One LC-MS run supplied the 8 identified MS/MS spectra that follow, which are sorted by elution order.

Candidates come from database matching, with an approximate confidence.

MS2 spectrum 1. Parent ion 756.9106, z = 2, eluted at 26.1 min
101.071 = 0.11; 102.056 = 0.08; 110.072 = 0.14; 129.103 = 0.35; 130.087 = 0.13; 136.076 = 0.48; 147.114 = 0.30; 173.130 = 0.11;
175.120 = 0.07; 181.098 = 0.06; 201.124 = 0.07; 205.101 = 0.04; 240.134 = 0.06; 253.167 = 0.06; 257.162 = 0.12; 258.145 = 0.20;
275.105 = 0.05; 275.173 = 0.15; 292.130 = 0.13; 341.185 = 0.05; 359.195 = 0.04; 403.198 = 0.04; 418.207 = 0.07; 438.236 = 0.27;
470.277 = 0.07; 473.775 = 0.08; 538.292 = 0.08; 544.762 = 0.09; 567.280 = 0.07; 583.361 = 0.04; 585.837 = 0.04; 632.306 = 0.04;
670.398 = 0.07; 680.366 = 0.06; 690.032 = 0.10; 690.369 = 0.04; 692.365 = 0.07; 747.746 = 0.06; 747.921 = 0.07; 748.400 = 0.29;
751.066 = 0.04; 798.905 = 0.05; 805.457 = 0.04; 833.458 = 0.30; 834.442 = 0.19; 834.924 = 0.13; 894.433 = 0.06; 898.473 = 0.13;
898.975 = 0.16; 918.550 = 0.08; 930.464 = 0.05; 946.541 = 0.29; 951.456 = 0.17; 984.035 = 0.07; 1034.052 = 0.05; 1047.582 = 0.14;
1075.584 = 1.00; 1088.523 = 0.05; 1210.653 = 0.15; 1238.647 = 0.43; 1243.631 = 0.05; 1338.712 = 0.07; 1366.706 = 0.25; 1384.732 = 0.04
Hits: {"LRAELSYLEYQK": "99%"}
Mods: none | Formula: C69H109N17O21 | Precursor error: +5.5 ppm | Matched intensity: 73% | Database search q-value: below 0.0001 | Precursor neutral mass: 1511.807 Da
What each peak is:
- Q immonium, 101.071
- E immonium, 102.056
- y_1-H2O+, 129.103
- y_1-NH3+, 130.087
- Y immonium, 136.076
- y_1+, 147.114
- internal-LS-CO, 173.130
- internal-LS, 201.124
- b_2-NH3+, 253.167
- y_2-H2O+, 257.162
- y_2-NH3+, 258.145
- y_2+, 275.173
- internal-YQ, 292.130
- y_3+, 438.236
- b_4+, 470.277
- b_8++, 473.775
- b_9++, 538.292
- y_4+, 567.280
- b_5+, 583.361
- b_6+, 670.398
- y_5+, 680.366
- precursor-NH3++, 748.400
- a_7+, 805.457
- b_7+, 833.458
- a_8+, 918.550
- y_7+, 930.464
- b_8+, 946.541
- a_9+, 1047.582
- b_9+, 1075.584
- a_10+, 1210.653
- b_10+, 1238.647
- y_10+, 1243.631
- a_11+, 1338.712
- b_11+, 1366.706

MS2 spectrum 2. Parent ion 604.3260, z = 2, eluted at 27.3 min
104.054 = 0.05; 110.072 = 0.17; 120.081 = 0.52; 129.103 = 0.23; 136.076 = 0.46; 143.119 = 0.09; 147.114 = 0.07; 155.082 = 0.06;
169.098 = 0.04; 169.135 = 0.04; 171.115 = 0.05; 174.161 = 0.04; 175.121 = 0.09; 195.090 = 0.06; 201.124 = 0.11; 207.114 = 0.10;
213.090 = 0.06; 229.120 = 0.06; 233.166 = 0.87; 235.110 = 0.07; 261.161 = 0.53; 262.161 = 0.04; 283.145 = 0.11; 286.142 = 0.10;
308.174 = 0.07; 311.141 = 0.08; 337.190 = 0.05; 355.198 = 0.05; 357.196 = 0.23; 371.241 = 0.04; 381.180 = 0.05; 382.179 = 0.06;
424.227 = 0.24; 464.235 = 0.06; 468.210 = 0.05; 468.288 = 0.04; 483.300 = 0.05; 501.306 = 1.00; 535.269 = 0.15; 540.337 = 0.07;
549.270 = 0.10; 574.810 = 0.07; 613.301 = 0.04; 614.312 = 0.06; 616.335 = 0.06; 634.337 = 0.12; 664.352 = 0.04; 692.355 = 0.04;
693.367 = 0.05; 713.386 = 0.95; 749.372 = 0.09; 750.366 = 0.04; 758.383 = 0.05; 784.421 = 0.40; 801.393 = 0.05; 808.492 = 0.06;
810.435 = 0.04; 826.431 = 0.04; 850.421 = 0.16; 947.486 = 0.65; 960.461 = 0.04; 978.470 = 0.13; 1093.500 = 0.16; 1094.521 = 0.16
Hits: {"LFYAPDPASVK": "99%"}
Mods: none | Formula: C58H86N12O16 | Precursor error: +7.4 ppm | Matched intensity: 70% | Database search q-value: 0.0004 | Precursor neutral mass: 1206.637 Da
What each peak is:
- F immonium, 120.081
- y_1-H2O+, 129.103
- Y immonium, 136.076
- y_1+, 147.114
- internal-AP, 169.098
- internal-YA-CO, 207.114
- internal-PD, 213.090
- a_2+, 233.166
- internal-YA, 235.110
- b_2+, 261.161
- internal-FY-CO, 283.145
- internal-FY, 311.141
- internal-PASV, 355.198
- y_7++, 357.196
- internal-APDP, 381.180
- internal-FYA, 382.179
- b_3+, 424.227
- internal-PDPAS, 468.210
- y_5-H2O+, 483.300
- y_5+, 501.306
- y_6+, 616.335
- y_7+, 713.386
- y_8+, 784.421
- y_9+, 947.486

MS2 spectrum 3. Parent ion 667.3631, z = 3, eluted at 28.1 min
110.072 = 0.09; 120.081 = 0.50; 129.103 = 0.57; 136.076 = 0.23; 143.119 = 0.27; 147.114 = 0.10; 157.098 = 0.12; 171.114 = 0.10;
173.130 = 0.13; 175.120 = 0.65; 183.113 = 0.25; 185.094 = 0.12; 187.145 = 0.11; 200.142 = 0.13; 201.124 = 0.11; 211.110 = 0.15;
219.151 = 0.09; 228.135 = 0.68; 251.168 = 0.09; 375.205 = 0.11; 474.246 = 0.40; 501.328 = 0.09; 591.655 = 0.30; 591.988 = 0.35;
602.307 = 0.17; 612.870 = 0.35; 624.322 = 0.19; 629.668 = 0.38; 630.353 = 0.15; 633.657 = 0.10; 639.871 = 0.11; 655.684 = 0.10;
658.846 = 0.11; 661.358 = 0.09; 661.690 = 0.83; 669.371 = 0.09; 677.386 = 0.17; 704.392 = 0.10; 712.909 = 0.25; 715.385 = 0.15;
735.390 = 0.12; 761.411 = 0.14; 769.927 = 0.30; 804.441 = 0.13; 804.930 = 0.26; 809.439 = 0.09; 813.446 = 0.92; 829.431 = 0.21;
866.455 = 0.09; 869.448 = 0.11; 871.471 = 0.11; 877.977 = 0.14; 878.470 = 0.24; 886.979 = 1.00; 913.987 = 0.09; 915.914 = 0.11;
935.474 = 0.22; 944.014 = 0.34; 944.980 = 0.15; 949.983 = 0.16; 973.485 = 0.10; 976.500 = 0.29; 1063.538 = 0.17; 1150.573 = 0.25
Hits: {"LNFSNAEPERIVEGIRR": "99%"}
Mods: none | Formula: C86H142N28O27 | Precursor error: +3.8 ppm | Matched intensity: 59% | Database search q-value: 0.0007 | Precursor neutral mass: 1999.067 Da
What each peak is:
- F immonium, 120.081
- internal-GI-CO, 143.119
- internal-GI, 171.114
- y_1+, 175.120
- a_2+, 200.142
- b_2-NH3+, 211.110
- b_2+, 228.135
- y_4++, 251.168
- b_3+, 375.205
- y_4+, 501.328
- y_15+++, 591.655
- y_15+++ isotope, 591.988
- y_10++, 612.870
- y_16+++, 629.668
- precursor-H2O+++, 661.358
- precursor-NH3+++, 661.690
- y_11++, 677.386
- y_12-NH3++, 704.392
- y_12++, 712.909
- y_13-NH3++, 761.411
- y_13++, 769.927
- y_14-H2O++, 804.441
- y_14-NH3++, 804.930
- y_14++, 813.446
- y_15-H2O++, 877.977
- y_15-NH3++, 878.470
- y_15++, 886.979

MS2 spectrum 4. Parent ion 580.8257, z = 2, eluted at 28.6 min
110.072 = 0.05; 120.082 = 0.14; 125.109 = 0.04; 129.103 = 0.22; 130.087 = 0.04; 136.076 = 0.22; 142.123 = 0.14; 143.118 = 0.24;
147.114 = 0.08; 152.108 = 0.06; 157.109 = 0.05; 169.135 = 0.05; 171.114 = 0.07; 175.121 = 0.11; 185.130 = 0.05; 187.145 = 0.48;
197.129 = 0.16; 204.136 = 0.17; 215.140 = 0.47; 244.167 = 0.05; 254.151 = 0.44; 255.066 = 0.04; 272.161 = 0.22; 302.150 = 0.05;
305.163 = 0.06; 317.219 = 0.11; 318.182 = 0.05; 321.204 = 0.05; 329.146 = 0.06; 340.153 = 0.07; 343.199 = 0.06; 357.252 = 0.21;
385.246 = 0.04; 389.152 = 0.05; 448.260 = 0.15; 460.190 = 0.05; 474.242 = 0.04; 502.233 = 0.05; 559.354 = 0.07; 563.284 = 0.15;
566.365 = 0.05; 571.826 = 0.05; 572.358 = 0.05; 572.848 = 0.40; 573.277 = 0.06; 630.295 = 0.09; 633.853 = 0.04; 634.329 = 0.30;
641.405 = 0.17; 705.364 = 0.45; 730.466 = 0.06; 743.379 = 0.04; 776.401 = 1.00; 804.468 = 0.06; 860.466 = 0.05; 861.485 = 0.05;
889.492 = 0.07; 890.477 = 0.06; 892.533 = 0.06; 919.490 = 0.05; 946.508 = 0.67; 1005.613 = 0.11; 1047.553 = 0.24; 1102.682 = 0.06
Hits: {"LTGIAAADMLGK": "99%"}
Mods: none | Formula: C50H89N13O16S | Precursor error: +8.4 ppm | Matched intensity: 69% | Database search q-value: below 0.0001 | Precursor neutral mass: 1159.637 Da
What each peak is:
- y_1-H2O+, 129.103
- y_1-NH3+, 130.087
- internal-GI-CO, 143.118
- y_1+, 147.114
- internal-GI, 171.114
- internal-IA, 185.130
- a_2+, 187.145
- b_2-H2O+, 197.129
- y_2+, 204.136
- b_2+, 215.140
- a_3+, 244.167
- b_3-H2O+, 254.151
- b_3+, 272.161
- y_3+, 317.219
- internal-AAAD, 329.146
- internal-TGIA, 343.199
- a_4+, 357.252
- b_4+, 385.246
- internal-AADM, 389.152
- y_4+, 448.260
- y_5+, 563.284
- precursor-H2O++, 571.826
- y_6+, 634.329
- y_7+, 705.364
- y_8+, 776.401
- y_9+, 889.492
- y_10+, 946.508
- y_11+, 1047.553

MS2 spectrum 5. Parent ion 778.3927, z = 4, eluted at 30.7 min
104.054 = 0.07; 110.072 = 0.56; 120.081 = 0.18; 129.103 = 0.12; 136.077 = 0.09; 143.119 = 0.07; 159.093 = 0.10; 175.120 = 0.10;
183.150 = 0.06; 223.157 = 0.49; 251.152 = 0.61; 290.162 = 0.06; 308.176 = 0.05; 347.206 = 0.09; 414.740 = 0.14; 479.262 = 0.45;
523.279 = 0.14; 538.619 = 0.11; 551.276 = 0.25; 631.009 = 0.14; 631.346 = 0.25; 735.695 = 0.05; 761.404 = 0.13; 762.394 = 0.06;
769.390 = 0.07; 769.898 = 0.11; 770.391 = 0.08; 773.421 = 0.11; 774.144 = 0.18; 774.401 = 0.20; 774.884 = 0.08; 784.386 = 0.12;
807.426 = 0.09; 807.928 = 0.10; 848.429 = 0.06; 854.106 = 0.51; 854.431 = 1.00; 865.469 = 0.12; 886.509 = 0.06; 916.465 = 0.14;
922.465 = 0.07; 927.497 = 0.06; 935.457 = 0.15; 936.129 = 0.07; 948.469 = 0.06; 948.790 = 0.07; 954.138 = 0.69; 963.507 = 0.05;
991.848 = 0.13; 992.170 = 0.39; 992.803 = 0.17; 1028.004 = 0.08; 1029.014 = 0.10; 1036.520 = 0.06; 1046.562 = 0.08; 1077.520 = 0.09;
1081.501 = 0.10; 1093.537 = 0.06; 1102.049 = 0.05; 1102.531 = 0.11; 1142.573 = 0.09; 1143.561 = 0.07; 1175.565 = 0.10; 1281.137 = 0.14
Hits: {"HLGGWPIFMTQNDSQLGRDEPIRDTAR": "90%"}
Mods: none | Formula: C134H208N42O42S | Precursor error: +8.5 ppm | Matched intensity: 44% | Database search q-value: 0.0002 | Precursor neutral mass: 3109.542 Da
What each peak is:
- M immonium, 104.054
- H immonium, 110.072
- F immonium, 120.081
- W immonium, 159.093
- y_1+, 175.120
- a_2+, 223.157
- b_2+, 251.152
- b_3-H2O+, 290.162
- b_3+, 308.176
- y_3+, 347.206
- y_7++, 414.740
- y_8++, 479.262
- a_5+, 523.279
- y_14+++, 538.619
- b_5+, 551.276
- y_14++, 807.426
- y_14++ isotope, 807.928
- y_25+++, 954.138
- y_18-NH3++, 1028.004
- y_18++, 1036.520
- b_19++, 1077.520
- y_20++, 1175.565

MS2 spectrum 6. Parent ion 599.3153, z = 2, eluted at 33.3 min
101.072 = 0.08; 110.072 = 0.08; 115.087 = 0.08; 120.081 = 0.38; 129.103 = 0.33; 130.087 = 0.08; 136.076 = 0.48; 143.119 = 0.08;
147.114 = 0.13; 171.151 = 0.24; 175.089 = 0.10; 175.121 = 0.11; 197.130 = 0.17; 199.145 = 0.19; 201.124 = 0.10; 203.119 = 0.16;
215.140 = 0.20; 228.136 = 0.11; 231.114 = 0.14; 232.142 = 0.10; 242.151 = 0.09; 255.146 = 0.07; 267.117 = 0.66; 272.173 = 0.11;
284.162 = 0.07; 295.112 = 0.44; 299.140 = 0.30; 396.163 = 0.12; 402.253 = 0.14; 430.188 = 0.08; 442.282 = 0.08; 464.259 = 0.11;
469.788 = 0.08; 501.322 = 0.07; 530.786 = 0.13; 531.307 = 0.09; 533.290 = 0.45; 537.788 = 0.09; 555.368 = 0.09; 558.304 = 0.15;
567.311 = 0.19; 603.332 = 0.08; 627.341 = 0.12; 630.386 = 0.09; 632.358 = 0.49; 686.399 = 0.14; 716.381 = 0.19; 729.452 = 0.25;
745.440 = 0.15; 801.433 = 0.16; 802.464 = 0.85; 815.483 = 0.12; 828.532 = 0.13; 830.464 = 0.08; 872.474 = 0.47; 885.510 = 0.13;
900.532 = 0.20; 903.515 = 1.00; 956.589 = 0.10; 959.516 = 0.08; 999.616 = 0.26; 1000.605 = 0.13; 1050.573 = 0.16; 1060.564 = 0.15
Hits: {"M(+15.99)FTGLVMGLGR": "99%"}
Mods: oxidation on M1 | Formula: C52H88N14O14S2 | Precursor error: +9.6 ppm | Matched intensity: 45% | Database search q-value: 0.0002 | Precursor neutral mass: 1196.616 Da
What each peak is:
- F immonium, 120.081
- y_1+, 175.121
- internal-GLG, 228.136
- b_2-CH4SO+, 231.114
- y_2+, 232.142
- a_2+, 267.117
- b_2+, 295.112
- b_3+, 396.163
- y_4+, 402.253
- y_5+, 533.290
- precursor-CH4SO++, 567.311
- y_6+, 632.358
- y_7+, 745.440
- y_8+, 802.464
- y_9-H2O+, 885.510
- y_9+, 903.515
- y_10+, 1050.573

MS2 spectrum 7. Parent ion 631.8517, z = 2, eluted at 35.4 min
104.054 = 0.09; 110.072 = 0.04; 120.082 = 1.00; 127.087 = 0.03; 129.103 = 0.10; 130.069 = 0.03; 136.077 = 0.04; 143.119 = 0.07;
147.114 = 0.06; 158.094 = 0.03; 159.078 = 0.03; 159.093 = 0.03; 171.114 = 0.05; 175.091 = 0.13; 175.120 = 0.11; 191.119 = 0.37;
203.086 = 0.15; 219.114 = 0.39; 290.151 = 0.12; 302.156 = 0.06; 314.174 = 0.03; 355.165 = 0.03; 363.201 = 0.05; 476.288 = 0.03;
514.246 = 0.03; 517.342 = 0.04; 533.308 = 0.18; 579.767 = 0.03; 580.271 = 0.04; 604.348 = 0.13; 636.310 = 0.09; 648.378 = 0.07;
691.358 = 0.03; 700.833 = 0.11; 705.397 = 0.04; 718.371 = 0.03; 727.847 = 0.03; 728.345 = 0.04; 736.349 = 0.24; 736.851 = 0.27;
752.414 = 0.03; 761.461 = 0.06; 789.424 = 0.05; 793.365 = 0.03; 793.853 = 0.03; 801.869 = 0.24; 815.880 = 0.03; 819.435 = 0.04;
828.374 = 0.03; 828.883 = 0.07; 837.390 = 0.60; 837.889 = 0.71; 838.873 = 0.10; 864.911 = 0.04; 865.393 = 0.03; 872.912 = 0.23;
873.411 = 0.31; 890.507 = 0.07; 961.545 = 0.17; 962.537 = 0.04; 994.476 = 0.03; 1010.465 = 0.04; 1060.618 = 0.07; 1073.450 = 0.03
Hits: {"MAVAEIMTVGLK": "90%"}
Mods: none | Formula: C55H99N13O16S2 | Precursor error: +9.0 ppm | Matched intensity: 15% | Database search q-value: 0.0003 | Precursor neutral mass: 1261.689 Da
What each peak is:
- M immonium, 104.054
- y_1-H2O+, 129.103
- y_1+, 147.114
- a_2+, 175.091
- b_2+, 203.086
- b_3+, 302.156
- y_5+, 517.342
- y_6+, 648.378
- b_7-H2O+, 728.345
- y_7+, 761.461
- y_8+, 890.507
- y_9+, 961.545
- y_10+, 1060.618

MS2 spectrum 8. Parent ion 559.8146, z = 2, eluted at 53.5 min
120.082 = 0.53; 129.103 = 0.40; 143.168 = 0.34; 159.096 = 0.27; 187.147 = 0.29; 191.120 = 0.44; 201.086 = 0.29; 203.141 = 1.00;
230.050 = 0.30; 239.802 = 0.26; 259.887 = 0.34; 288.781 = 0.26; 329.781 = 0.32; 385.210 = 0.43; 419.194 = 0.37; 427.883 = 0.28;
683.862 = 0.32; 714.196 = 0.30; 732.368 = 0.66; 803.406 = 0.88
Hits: {"AFAEALEAILA": "90%"}
Mods: none | Formula: C52H83N11O16 | Precursor error: +11.4 ppm | Matched intensity: 56% | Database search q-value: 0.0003 | Precursor neutral mass: 1117.615 Da
What each peak is:
- F immonium, 120.082
- a_2+, 191.120
- internal-AE, 201.086
- y_2+, 203.141
- internal-AEAL, 385.210
- b_4+, 419.194
- b_7+, 732.368
- b_8+, 803.406

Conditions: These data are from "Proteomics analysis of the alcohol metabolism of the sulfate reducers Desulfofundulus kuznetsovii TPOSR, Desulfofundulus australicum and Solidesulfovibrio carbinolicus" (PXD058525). The sample: material: cells; genotype: wild type; treatment: electron donor: methanol; dose: 20 mM; medium: sulfate basal medium with cobalt and vitamin B12; time: mid-exponential phase. Protein cleavage by trypsin. These are HCD spectra acquired on Orbitrap Exploris 480.